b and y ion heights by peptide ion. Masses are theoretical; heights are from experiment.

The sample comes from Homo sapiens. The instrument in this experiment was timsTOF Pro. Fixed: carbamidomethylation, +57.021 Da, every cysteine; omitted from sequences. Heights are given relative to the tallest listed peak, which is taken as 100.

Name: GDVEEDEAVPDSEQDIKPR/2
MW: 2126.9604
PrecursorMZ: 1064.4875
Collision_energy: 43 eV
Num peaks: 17
272.172 97 y2
400.267 100 y3
401.167 64 b4
513.351 40 y4
530.209 28 b5
645.236 48 b6
756.436 25 y6
774.279 49 b7
845.316 66 b8
944.384 10 b9
972.511 57 y8
1041.437 15 b10
1087.538 40 y9
1184.591 59 y10
1243.496 26 b12
1283.659 24 y11
1615.624 12 b15

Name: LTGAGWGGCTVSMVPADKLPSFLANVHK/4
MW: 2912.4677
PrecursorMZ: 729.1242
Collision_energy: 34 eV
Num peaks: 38
215.139 31 b2
272.160 16 b3
284.172 41 y2
284.664 44 y5++
341.206 5 y6++
343.198 11 b4
383.240 11 y3
400.219 28 b5
414.740 29 y7++
458.256 19 y8++
497.283 13 y4
506.782 30 y9++
568.320 65 y5
586.298 34 b6
627.372 19 y11++
681.404 11 y6
684.885 19 y12++
700.341 28 b8
720.404 32 y13++
768.930 100 y14++
818.464 25 y15++
828.473 14 y7
860.372 30 b9
883.985 7 y16++
915.505 20 y8
927.501 17 y17++
951.466 31 b19++
961.420 23 b10
977.035 21 y18++
1012.557 51 y9
1027.559 11 y19++
1060.488 18 b11
1125.641 22 y10
1136.085 11 y21++
1147.520 6 b12
1164.596 22 y22++
1278.561 11 b13
1368.763 17 y12

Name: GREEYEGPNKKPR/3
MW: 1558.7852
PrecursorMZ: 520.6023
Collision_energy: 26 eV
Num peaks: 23
272.172 82 y2
343.172 28 b3
370.232 79 y6++
382.664 28 b6++
398.743 100 y7++
400.267 82 y3
463.264 53 y8++
472.215 88 b4
528.362 31 y4
544.796 35 y9++
580.770 22 b10++
609.317 28 y10++
635.278 56 b5
642.405 89 y5
644.818 46 b11++
673.839 20 y11++
693.344 52 b12++
739.457 48 y6
764.321 56 b6
796.479 45 y7
821.342 74 b7
925.521 9 y8
1032.438 15 b9

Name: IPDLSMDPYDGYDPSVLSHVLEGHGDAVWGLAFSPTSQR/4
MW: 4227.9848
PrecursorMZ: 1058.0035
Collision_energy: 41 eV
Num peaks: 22
303.178 100 y2
326.171 25 b3
390.210 12 y3
439.255 41 b4
491.257 56 y4
588.310 40 y5
657.328 24 b6
675.342 53 y6
772.355 66 b7
796.397 44 y15++
822.410 68 y7
893.437 23 y17++
893.448 74 y8
1006.532 46 y9
1014.500 23 y19++
1063.553 52 y10
1147.498 11 b10
1176.080 58 y22++
1249.632 24 y11
1374.199 11 y26++
1490.687 12 b28++
1541.755 44 y29++